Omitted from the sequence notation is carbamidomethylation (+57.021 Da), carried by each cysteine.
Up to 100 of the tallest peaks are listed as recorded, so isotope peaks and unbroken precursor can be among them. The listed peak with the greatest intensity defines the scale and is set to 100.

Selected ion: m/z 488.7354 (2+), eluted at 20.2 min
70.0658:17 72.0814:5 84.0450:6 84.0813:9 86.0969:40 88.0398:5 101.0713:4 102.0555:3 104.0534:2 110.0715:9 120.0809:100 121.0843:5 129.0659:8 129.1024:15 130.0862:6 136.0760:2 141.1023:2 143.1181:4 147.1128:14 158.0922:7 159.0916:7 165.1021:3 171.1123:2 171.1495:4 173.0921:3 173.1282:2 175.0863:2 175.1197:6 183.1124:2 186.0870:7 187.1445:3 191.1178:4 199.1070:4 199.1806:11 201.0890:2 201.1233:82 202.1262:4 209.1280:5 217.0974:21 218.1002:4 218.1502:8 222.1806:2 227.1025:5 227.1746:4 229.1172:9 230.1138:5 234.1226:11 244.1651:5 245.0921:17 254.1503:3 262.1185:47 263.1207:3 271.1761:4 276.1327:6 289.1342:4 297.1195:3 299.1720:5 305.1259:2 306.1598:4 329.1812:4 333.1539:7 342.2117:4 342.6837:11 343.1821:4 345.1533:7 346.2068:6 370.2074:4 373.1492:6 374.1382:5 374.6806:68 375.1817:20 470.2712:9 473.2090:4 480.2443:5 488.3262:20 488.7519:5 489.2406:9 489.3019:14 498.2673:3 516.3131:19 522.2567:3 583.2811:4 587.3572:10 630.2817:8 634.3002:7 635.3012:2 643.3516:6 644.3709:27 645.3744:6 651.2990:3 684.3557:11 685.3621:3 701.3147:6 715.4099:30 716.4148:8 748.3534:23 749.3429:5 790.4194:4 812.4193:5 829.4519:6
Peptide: DIPEM[Oxidation]VEK 95%
Calculated mass: 975.4583 Da
Intensity explained: 36%
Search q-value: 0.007
Protein: Uncharacterized protein (PSYICH_LOCUS2975, A0A9P0CKX7)
Protein positions: 118-125
Taxon: Psylliodes chrysocephalus
Precursor neutral mass: 975.456 Da
Stretches of unproven order: D1-I2, M5-V6
Assignments: P immonium at 70.0658, V immonium at 72.0814, E-18 immonium at 84.0450, K-17 immonium at 84.0813, L/I immonium at 86.0969, a1 at 88.0398, E immonium at 102.0555, M immonium at 104.0534, y1-18 at 129.1024, y1-17 at 130.0862, y1 at 147.1128, a2 at 201.1233, a2 isotope at 202.1262, b2 at 229.1172, internal-PEM[Oxidation] at 374.1382, y6(2+) at 374.6806, y6(2+) isotope at 375.1817, y4 at 522.2567, y5 at 651.2990, y6-64 at 684.3557, y6-64 isotope at 685.3621, b6 at 701.3147, y6 at 748.3534

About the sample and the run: The material is from Psylliodes chrysocephalus. Digest: trypsin. Which instrument and fragmentation? Q Exactive and HCD.